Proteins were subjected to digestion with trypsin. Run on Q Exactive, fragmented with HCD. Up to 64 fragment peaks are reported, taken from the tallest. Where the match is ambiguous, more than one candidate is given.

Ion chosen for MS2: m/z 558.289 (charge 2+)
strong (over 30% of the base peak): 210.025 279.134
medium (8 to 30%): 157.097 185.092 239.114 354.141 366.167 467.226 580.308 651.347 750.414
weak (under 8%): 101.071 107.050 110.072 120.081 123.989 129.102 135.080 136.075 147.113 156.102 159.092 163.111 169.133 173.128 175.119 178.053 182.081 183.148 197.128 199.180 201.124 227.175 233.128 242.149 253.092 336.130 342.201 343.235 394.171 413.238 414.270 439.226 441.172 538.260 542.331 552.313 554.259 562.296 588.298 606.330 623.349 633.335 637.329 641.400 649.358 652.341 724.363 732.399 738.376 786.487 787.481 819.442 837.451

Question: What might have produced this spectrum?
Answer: THDLLAVSPY - secure, 99%

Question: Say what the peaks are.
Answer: 110.072 (imm H), 136.075 (imm Y), 157.097 (int. SP-CO), 182.081 (y1), 185.092 (int. SP), 199.180 (int. LL-CO), 227.175 (int. LL), 239.114 (b2), 253.092 (int. HD), 279.134 (y2), 336.130 (b3-H2O), 342.201 (int. DLL), 354.141 (b3), 366.167 (y3), 413.238 (int. DLLA), 467.226 (b4), 552.313 (a5), 562.296 (b5-H2O), 580.308 (b5), 623.349 (a6), 633.335 (b6-H2O), 649.358 (y6), 651.347 (b6), 732.399 (b7-H2O), 750.414 (b7), 819.442 (b8-H2O), 837.451 (b8)

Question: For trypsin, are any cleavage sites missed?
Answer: None were missed.

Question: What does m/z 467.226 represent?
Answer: The ion observed at m/z 467.226 is b4. It represents the first 4 residues (THDL), charge 1+.

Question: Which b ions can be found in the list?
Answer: b2, b3, b4, b5, b6, b7 and b8.

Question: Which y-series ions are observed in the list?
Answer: y1, y2, y3 and y6.